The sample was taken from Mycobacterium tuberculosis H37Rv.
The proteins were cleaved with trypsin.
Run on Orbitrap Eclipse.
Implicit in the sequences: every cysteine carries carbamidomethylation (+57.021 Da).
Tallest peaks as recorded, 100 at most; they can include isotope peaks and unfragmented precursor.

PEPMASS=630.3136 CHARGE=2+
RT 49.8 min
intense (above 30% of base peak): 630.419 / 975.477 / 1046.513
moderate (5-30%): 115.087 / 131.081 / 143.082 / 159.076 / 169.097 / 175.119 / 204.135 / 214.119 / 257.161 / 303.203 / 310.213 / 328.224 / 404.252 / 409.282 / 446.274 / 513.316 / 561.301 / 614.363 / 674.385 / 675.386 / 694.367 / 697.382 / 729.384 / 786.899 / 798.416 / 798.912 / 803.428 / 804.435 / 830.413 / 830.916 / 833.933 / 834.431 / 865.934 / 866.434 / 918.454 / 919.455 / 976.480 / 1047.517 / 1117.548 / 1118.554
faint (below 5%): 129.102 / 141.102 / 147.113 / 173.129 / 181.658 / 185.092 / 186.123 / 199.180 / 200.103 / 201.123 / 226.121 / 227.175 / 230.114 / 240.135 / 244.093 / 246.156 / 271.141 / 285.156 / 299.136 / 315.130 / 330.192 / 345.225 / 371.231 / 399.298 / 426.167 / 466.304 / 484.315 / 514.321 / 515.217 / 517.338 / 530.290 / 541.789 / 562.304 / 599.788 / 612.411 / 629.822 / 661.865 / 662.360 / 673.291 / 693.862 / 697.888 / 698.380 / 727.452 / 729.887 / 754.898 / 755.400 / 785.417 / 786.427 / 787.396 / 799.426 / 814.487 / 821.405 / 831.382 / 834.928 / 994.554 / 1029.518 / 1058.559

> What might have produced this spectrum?
  AAAAGDELDTVAR | almost certain, 99%

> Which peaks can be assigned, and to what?
115.087: a(2)
143.082: b(2)
173.129: internal-TV-CO
175.119: y(1)
186.123: a(3)
200.103: internal-AAG
201.123: internal-TV
214.119: b(3)
244.093: internal-AGD
246.156: y(2)
257.161: a(4)
271.141: internal-AAAG
285.156: b(4)
315.130: internal-AAGD
345.225: y(3)
446.274: y(4)
561.301: y(5)
562.304: y(5) isotope
674.385: y(6)
675.386: y(6) isotope
785.417: y(7)-H2O
786.427: y(7)-H2O isotope
803.428: y(7)
804.435: y(7) isotope
918.454: y(8)
919.455: y(8) isotope
975.477: y(9)
976.480: y(9) isotope
1046.513: y(10)
1047.517: y(10) isotope
1117.548: y(11)
1118.554: y(11) isotope

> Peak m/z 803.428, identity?
Ion y(7) is the peak at m/z 803.428: the last 7 residues (ELDTVAR), charge 1+.

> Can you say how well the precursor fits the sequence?
Compared with the calculated m/z (630.3149), the error amounts to -2.1 ppm.

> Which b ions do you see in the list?
b2, b3 and b4.